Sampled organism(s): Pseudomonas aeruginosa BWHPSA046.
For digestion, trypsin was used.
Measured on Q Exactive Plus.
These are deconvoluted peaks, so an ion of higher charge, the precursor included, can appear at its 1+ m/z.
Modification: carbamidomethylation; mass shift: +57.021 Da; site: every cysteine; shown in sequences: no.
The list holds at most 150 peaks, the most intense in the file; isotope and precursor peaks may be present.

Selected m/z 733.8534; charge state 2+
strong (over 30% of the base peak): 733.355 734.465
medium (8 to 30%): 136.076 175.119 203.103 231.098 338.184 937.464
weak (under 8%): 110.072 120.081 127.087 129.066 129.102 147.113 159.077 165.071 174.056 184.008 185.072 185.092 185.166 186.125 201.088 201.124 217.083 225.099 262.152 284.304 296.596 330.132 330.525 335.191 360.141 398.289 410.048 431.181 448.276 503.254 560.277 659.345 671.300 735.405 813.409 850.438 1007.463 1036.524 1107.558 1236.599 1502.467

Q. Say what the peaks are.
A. y1 +K = 147.11, y3 +TS = 335.19, y4 +I = 448.28, y7 +DTW = 850.44, y8 +S = 937.46, y9 +V = 1036.52, y10 +A = 1107.56, y11 +E = 1236.60, b2 +TE = 231.10, b3 +E = 360.14, b4 +A = 431.18, y1-H2O = 129.10, a2 = 203.10, internal EA = 201.09, internal DT = 217.08, internal EEA = 330.13

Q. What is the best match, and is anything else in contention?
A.
  TEEAVSDTWITSK | 0.99